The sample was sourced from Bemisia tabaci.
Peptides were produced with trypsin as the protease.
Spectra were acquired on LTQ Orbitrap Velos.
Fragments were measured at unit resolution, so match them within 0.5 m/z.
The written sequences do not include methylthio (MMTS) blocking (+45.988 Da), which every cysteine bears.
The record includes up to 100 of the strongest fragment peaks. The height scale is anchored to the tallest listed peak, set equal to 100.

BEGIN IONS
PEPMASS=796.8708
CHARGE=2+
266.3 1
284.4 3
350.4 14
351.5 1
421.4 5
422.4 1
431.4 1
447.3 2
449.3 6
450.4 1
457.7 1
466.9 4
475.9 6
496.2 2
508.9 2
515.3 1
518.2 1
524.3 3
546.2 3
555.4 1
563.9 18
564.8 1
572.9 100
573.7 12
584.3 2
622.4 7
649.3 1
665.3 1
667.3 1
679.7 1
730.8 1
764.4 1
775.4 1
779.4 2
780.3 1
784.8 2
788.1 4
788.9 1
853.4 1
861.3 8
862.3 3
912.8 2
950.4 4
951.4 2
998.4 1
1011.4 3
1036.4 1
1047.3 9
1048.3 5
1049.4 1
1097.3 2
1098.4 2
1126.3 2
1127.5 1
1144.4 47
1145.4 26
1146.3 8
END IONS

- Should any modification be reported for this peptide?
  No modifications to list.

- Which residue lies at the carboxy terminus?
  Lysine, symbol K.

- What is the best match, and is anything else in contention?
  SFDVPPPPMEPDHK
Probability: 99%

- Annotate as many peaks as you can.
  284.4 is y2+, 350.4 is b3+, 351.5 is b3+ iso1, 449.3 is b4+, 450.4 is b4+ iso1, 475.9 is y8++, 496.2 is y4+, 524.3 is y9++, 546.2 is b5+, 563.9 is y10-H2O++, 572.9 is y10++, 622.4 is y11++, 1047.3 is y9+, 1048.3 is y9+ iso1, 1097.3 is b10+, 1098.4 is b10+ iso1, 1144.4 is y10+, 1145.4 is y10+ iso1